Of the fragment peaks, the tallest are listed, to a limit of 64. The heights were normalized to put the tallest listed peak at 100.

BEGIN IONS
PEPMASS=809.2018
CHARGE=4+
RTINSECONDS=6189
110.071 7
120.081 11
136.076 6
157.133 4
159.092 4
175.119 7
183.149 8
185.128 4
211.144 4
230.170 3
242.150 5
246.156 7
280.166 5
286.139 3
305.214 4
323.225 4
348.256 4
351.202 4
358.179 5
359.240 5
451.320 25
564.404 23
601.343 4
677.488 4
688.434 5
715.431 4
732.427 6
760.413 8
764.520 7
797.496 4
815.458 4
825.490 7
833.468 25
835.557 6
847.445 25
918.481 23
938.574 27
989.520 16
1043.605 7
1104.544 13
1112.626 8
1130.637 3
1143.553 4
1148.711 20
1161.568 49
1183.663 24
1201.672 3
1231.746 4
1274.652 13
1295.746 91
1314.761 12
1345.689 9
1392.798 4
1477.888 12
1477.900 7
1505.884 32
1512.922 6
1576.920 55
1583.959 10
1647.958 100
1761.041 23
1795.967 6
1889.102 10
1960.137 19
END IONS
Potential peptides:
* [TMTpro]-AAQLHLPLM[Oxidation]PLAALQALGDAASC[Carbamidomethyl]QLLAR | secure
Mods: a TMTpro tag on the N-terminus, oxidation on M9 and carbamidomethylation on C23; Theoretical neutral mass: 3232.7749 Da; Mass error: +1.0 ppm; Cleavages seen: 21 of 27; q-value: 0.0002; Protein: 40-kDa huntingtin-associated protein (F8a1, M0RDU0); Position in protein: 168-195; Protein's organism: Rattus norvegicus; Measured neutral mass: 3232.778 Da
Fragment matches:
- 1647.958: b13
- 1295.746: b9
- 1576.920: b12
- 1161.568: y11
- 1505.884: b11
- 938.574: b6
- 847.445: y7
- 1761.041: b14
- 918.481: y8
- 1148.711: b8
- 1960.137: b16
- 989.520: y9
- 1104.544: y10
- 1274.652: y12
- 1477.888: a11
- 1889.102: b15
- 1583.959: b13-CH4SO
- 1345.689: y13
- 183.149: int(LP-CO)
- 760.413: y6
- 825.490: b5
- 175.119: y1
- 110.071: immonium H
- 246.156: y2
- 1512.922: b12-CH4SO
- 358.179: int(PLM[Oxidation])
- 688.434: b4
- 242.150: int(QL)
- 359.240: y3
- 348.256: a1
- 157.133: int(LA-CO)
- 797.496: a5
- 1231.746: b9-CH4SO
- 1392.798: b10
- 185.128: int(LA)
- 305.214: tag ion
- 1143.553: y11-H2O
- 211.144: int(LP)
- 286.139: int(LGD)

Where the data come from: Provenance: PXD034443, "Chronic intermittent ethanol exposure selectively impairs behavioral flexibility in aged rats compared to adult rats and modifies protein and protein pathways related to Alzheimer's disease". Species: Rattus norvegicus. Sample details: material: hippocampus; time: young adult (8 weeks old at start); tmt mix: ethanol gavage and water gavage rats; fraction: 24. Protease used: trypsin. Mass spectrometer: Q Exactive HF.